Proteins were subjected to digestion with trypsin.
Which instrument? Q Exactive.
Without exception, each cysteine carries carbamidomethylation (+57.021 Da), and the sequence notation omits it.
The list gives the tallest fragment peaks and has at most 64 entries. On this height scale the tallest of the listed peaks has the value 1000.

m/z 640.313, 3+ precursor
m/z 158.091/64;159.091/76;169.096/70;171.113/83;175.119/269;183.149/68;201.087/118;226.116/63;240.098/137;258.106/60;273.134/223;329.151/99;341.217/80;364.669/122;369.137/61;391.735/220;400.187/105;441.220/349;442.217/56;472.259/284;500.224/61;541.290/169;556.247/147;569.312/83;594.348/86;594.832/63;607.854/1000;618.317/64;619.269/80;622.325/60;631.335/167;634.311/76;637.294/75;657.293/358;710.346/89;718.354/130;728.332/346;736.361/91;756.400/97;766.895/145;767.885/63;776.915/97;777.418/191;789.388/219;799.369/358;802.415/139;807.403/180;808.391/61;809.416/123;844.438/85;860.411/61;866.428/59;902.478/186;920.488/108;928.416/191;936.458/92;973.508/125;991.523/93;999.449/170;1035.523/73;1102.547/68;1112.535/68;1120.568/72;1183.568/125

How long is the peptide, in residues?
17 residues in total.

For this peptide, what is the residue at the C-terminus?
R, arginine.

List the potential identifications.
EQELHVALAEAATDHER
Confidence in the match: confident, 99%
Other possibilities: none found

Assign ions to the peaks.
175.119: y1, 441.220: y3, 556.247: y4, 657.293: y5, 329.151: y5²⁺, 728.332: y6, 364.669: y6²⁺, 799.369: y7, 400.187: y7²⁺, 928.416: y8, 999.449: y9, 500.224: y9²⁺, 1112.535: y10, 1183.568: y11, 710.346: y13²⁺, 766.895: y14²⁺, 258.106: b2, 637.294: b5, 736.361: b6, 807.403: b7, 920.488: b8, 991.523: b9, 1120.568: b10, 808.391: b15²⁺, 158.091: y1-NH3, 240.098: b2-H2O, 369.137: b3-H2O, 718.354: b6-H2O, 789.388: b7-H2O, 902.478: b8-H2O, 973.508: b9-H2O, 1102.547: b10-H2O, 634.311: precursor-H2O³⁺, 171.113: internal-VA, 201.087: internal-AE

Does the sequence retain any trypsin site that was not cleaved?
It has none.